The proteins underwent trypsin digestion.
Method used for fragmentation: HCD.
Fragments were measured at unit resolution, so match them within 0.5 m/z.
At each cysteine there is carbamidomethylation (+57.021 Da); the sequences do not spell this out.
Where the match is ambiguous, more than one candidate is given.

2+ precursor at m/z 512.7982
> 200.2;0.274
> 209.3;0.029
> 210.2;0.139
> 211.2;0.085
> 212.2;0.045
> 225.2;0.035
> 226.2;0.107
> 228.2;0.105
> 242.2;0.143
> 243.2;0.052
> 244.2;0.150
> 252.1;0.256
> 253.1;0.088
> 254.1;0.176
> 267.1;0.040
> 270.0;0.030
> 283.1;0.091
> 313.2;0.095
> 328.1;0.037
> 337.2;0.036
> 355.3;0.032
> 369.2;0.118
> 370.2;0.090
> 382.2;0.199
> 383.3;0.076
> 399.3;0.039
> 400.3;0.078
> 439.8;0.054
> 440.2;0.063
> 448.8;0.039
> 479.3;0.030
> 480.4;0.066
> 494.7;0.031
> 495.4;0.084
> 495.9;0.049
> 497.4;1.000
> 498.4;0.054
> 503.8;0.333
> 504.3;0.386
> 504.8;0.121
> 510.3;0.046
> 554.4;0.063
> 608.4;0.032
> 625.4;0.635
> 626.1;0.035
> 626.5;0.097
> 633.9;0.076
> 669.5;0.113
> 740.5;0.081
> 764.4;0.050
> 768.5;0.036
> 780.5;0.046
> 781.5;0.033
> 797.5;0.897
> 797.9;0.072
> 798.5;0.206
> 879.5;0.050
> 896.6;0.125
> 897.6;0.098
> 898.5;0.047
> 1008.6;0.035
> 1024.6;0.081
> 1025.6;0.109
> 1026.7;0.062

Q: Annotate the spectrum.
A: 497.4 = y(4); 797.5 = y(7); 625.4 = y(5); 503.8 = precursor-18^2; 200.2 = a(2); 382.2 = b(4)-18; 244.2 = y(2); 210.2 = b(2)-18; 896.6 = y(8); 226.2 = y(2)-18; 228.2 = b(2); 313.2 = y(5)^2 or b(6)^2; 740.5 = y(6); 480.4 = y(4)-17; 498.4 = y(4) isotope; 764.4 = b(7)-17; 510.3 = b(5)-18; 780.5 = y(7)-17; 267.1 = b(3)-18; 399.3 = y(7)^2; 781.5 = b(7)

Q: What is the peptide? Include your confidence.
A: QVGDKPRPK
Conf.: 0.99

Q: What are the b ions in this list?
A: b2 and b7.

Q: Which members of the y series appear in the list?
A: y2, y4, y5, y6, y7 and y8.